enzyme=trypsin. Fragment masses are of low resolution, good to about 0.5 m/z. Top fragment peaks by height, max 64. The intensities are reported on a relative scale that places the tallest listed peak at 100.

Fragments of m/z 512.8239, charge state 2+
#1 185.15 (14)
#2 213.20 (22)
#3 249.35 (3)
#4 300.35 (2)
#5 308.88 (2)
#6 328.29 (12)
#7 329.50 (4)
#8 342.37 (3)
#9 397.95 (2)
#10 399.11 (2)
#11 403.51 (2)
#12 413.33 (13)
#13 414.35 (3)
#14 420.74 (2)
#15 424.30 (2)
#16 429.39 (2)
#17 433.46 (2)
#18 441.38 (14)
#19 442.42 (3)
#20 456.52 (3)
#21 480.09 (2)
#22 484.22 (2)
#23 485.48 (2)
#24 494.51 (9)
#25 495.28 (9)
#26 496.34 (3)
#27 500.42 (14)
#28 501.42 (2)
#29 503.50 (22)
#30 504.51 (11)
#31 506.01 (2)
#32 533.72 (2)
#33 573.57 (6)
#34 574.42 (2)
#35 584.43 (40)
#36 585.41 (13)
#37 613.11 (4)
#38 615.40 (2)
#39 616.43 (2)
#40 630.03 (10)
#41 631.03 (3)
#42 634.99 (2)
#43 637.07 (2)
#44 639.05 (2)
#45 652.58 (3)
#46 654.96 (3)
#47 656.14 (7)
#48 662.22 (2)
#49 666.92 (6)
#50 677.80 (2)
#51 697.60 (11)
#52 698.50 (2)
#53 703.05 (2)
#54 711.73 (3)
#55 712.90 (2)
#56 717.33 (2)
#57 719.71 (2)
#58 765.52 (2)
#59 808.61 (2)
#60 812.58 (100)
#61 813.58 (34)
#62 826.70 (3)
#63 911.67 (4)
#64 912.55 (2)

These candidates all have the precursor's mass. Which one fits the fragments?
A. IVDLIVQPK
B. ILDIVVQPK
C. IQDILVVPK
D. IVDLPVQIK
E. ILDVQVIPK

Choose D, IVDLPVQIK.

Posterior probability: 98%
What each peak is: y7 (812.58), y5 (584.43), y7 M+1 (813.58), b2 (213.20), a2 (185.15), b4 (441.38), y5 M+1 (585.41), a4 (413.33), b3 (328.29), y6 (697.60), y8 (911.67), y8++ (456.52), b4 M+1 (442.42), y6 M+1 (698.50), b7 (765.52), y8 M+1 (912.55)